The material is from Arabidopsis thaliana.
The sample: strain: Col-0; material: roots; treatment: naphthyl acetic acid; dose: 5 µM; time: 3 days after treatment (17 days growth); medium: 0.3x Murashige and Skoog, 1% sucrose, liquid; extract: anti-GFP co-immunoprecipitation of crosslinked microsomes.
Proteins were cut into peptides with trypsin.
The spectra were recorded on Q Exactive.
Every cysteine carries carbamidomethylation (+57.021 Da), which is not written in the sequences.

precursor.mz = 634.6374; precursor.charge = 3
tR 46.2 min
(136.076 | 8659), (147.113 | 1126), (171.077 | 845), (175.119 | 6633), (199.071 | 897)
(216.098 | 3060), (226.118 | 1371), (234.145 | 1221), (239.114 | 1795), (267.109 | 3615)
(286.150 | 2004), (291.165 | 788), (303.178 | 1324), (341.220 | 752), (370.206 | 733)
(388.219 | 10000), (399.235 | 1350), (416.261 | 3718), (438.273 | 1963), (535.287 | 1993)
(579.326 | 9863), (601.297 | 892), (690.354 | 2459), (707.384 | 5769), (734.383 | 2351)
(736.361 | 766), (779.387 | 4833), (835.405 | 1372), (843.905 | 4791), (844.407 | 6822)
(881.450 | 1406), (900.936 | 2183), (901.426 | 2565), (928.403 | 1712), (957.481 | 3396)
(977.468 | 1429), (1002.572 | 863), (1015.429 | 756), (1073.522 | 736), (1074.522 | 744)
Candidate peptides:
#1 TNESERLDSYQYLQR: 99%
Chemical formula: C80H124N24O30
Bond coverage: 9 of 14
Measured neutral mass: 1900.890 Da
Residues the ladder does not order: S4-D8, S9-Y10
Marked peaks: [(136.076, "immonium Y"), (175.119, "y1"), (199.071, "b2-NH3"), (216.098, "b2"), (286.150, "y2-NH3"), (303.178, "y2"), (399.235, "y3-NH3"), (416.261, "y3"), (579.326, "y4"), (690.354, "y5-NH3"), (707.384, "y5"), (779.387, "y12 2+"), (843.905, "y13 2+"), (844.407, "y13 2+ iso1"), (900.936, "y14 2+"), (928.403, "b8-NH3"), (957.481, "y7"), (1015.429, "b9-NH3")]